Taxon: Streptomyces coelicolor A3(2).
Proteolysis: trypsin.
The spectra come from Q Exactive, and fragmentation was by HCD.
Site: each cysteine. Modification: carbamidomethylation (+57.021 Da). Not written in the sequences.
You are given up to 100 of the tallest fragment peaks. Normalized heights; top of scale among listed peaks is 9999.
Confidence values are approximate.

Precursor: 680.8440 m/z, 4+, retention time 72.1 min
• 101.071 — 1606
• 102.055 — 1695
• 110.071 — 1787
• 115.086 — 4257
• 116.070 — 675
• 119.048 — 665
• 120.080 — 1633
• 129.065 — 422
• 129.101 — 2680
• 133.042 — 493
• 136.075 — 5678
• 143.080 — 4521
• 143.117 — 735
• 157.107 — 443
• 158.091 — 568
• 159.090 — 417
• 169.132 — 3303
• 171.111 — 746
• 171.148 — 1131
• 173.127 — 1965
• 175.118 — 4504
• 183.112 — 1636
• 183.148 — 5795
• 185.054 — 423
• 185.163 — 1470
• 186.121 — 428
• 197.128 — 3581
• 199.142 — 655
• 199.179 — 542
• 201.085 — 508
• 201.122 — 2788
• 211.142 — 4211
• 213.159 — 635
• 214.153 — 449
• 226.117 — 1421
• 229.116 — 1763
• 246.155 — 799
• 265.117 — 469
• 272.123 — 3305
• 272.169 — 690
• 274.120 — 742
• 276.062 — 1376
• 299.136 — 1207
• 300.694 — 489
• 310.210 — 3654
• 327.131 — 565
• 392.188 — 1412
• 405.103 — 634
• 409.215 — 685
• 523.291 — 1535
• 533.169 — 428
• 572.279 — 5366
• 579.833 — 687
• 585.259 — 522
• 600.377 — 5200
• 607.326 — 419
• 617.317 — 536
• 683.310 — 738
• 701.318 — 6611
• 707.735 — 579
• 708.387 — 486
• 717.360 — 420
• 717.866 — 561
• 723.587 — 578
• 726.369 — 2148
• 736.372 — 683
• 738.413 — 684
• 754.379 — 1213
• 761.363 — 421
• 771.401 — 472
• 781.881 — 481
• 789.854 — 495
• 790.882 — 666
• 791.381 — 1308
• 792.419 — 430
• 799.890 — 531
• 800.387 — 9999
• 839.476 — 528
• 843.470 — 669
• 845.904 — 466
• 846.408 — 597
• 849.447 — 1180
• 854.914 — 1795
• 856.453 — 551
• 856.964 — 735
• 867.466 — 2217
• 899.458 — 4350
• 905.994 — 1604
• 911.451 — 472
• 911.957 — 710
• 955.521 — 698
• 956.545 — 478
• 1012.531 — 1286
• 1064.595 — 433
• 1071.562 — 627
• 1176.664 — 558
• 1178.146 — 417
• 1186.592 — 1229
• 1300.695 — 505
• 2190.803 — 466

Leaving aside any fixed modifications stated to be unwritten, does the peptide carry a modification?
Modifications to report: none.

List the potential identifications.
EPNRKEIPVICDEQLVVEYYAR
Probability correct: 99%

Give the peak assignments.
800.387 y6
701.318 y5
183.148 int(IP-CO)
136.075 immonium Y
572.279 y4
175.118 y1
899.458 y7
211.142 int(IP)
310.210 int(IPV)
197.128 int(PV)
169.132 int(PV-CO)
201.122 int(VE-CO)
867.466 b7
726.369 b12^2
854.914 b14^2
229.116 int(VE)
102.055 a1
101.071 immonium Q
523.291 b9-H2O^2
185.163 int(VI-CO)
392.188 y3-NH3
276.062 int(CD)
1012.531 y8
754.379 b6
299.136 int(YY-CO)
849.447 b7-H2O
171.148 int(VV-CO)
246.155 y2
274.120 int(IC)
683.310 y5-H2O
911.957 b15^2 13C
579.833 b10-H2O^2
409.215 y3
736.372 b6-H2O
790.882 b13^2
199.142 int(VV)
213.159 int(VI)
405.103 int(CDE)
846.408 b14-NH3^2
158.091 y1-NH3
327.131 int(YY)
717.866 b12-H2O^2 13C
1176.664 b10
133.042 immonium C(cam)
781.881 b13-H2O^2
911.451 b15^2
845.904 b14-H2O^2
157.107 y1-H2O
717.360 b12-H2O^2
607.326 b5-H2O

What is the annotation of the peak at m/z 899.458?
The ion y7 gives the peak at m/z 899.458; it corresponds to the last 7 residues (VVEYYAR), charge 1+.

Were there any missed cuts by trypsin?
Missed after R4 and K5; count 2.

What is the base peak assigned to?
m/z 800.387 is due to y6, that is, the last 6 residues (VEYYAR), charge 1+.